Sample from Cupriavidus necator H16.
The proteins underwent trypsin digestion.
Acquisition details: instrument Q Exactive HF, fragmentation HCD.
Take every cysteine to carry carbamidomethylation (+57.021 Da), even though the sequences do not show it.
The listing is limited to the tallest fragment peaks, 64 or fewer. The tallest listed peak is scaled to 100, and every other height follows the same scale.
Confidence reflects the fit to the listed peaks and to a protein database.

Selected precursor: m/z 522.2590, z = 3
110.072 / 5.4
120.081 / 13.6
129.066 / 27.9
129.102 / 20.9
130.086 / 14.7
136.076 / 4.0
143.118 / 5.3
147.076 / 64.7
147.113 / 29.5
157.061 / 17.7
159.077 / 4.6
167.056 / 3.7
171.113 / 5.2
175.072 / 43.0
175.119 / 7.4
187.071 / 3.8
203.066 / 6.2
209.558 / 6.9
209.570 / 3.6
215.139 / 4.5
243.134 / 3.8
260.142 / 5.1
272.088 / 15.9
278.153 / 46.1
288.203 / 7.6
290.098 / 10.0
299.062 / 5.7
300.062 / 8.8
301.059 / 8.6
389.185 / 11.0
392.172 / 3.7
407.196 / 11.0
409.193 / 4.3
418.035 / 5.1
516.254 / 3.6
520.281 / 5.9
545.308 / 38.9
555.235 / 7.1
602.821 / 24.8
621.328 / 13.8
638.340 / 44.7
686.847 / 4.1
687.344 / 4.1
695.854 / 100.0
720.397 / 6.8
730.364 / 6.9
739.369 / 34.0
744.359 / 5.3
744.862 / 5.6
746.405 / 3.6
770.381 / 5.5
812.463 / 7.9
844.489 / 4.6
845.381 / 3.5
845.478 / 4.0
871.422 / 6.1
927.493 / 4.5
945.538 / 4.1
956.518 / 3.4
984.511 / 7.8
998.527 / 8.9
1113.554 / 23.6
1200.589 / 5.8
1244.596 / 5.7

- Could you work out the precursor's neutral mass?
  It is 1563.755 Da, since (m/z − 1.00728) × 3 gives that value.

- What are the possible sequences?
  SSDADGRGVVTIEMK, probability 0.99

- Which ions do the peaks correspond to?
  - y13++, 695.854
- a2+, 147.076
- y2+, 278.153
- y12++, 638.340
- b2+, 175.072
- y10++, 545.308
- y14++, 739.369
- y1+, 147.113
- y11++, 602.821
- y1-H2O+, 129.102
- b2-H2O+, 157.061
- b3-H2O+, 272.088
- y1-NH3+, 130.086
- y5+, 621.328
- y3-H2O+, 389.185
- y3+, 407.196
- b3+, 290.098
- y14-H2O++, 730.364
- y6+, 720.397
- internal-SD, 203.066
- y4+, 520.281
- y2-H2O+, 260.142
- internal-DA-CO, 159.077
- internal-TI, 215.139
- y13-NH3++, 687.344
- y13-H2O++, 686.847
- internal-DA, 187.071
- internal-IE, 243.134
- precursor-H2O+++, 516.254
- b9+, 845.381

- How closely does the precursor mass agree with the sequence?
  The error is -0.7 ppm, given a calculated m/z of 522.2594.

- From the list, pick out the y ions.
  y1, y2, y3, y4, y5, y6, y10, y11, y12, y13 and y14.